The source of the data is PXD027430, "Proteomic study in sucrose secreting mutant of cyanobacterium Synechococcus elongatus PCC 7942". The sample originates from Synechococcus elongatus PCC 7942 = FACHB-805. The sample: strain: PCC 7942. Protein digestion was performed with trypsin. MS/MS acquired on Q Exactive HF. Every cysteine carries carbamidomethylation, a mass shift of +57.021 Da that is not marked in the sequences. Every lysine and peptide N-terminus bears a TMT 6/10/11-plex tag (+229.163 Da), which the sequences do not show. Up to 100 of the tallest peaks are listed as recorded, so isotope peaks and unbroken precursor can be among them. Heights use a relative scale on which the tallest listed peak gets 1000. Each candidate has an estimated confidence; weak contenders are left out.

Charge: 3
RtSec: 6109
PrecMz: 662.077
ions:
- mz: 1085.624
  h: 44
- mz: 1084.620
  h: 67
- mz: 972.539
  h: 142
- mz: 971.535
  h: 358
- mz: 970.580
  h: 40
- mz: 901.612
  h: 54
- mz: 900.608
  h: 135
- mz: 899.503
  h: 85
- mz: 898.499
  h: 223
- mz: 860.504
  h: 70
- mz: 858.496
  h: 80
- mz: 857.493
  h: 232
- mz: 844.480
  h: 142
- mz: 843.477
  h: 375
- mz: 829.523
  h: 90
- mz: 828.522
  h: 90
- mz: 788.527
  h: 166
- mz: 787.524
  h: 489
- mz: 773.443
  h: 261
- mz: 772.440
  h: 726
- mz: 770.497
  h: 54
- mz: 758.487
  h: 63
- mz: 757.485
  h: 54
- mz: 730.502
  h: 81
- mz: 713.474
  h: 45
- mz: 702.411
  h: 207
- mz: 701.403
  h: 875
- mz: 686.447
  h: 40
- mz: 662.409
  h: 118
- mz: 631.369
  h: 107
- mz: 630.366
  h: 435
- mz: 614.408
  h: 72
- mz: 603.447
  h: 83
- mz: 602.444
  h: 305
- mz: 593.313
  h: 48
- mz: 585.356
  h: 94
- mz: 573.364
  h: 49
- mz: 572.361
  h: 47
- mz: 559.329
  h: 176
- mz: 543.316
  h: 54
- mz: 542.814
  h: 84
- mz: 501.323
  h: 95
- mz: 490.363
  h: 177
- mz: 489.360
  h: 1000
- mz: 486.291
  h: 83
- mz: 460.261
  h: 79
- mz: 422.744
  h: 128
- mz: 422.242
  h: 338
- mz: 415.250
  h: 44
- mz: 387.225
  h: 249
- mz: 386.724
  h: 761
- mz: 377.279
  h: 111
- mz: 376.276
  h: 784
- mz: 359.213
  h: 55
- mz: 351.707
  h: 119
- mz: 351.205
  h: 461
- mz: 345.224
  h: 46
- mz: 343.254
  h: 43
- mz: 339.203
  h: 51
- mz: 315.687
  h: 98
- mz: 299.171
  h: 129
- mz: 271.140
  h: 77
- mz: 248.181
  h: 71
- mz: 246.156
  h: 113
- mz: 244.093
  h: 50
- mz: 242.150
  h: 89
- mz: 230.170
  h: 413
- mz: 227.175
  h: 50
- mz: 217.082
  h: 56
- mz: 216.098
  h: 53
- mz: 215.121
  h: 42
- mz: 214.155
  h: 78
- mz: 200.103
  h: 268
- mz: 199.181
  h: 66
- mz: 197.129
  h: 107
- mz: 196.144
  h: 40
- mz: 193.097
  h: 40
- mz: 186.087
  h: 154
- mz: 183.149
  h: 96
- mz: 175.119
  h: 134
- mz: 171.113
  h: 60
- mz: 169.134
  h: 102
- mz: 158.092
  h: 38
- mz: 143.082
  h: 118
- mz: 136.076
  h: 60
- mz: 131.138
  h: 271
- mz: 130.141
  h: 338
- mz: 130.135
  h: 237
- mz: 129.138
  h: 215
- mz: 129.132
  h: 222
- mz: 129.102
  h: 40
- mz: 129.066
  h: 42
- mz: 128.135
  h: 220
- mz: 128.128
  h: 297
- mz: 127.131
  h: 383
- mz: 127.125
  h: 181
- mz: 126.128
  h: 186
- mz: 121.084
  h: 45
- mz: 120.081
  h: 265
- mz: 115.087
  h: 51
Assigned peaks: 115.087 [internal AA-CO] | 126.128 [reporter] | 127.125 [reporter] | 127.131 [reporter] | 128.128 [reporter] | 128.135 [reporter] | 129.132 [reporter] | 129.138 [reporter] | 130.135 [reporter] | 130.141 [reporter] | 131.138 [reporter] | 143.082 [internal AA] | 158.092 [internal GQ-CO] | 171.113 [internal VA] | 186.087 [internal GQ] | 199.181 [internal LL-CO] | 200.103 [internal AQ] | 214.155 [internal QL-CO] | 227.175 [internal LL] | 230.170 [intact tag] | 242.150 [internal QL] | 271.140 [internal AAQ] | 299.171 [internal LGQ] | 359.213 [b1+] | 376.276 [y1+] | 377.279 [y1+ M+1] | 460.261 [b2+] | 489.360 [y2+] | 490.363 [y2+ M+1] | 559.329 [b3+] | 602.444 [y3+] | 603.447 [y3+ M+1] | 630.366 [b4+] | 631.369 [b4+ M+1] | 701.403 [b5+] | 702.411 [b5+ M+1] | 713.474 [y4-NH3+] | 730.502 [y4+] | 770.497 [y5-NH3+] | 772.440 [b6+] | 773.443 [b6+ M+1] | 787.524 [y5+] | 788.527 [y5+ M+1] | 843.477 [b7+] | 844.480 [b7+ M+1] | 900.608 [y6+] | 901.612 [y6+ M+1] | 971.535 [b8+] | 972.539 [b8+ M+1] | 1084.620 [b9+] | 1085.624 [b9+ M+1]
Assignment: ETVAAAAQLLGQILK 0.99
Formula: C84[13C]8H160N20[15N]2O25
Intensity explained: 68%
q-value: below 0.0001
Precursor neutral mass: 1983.209 Da
Order not shown by the fragments: none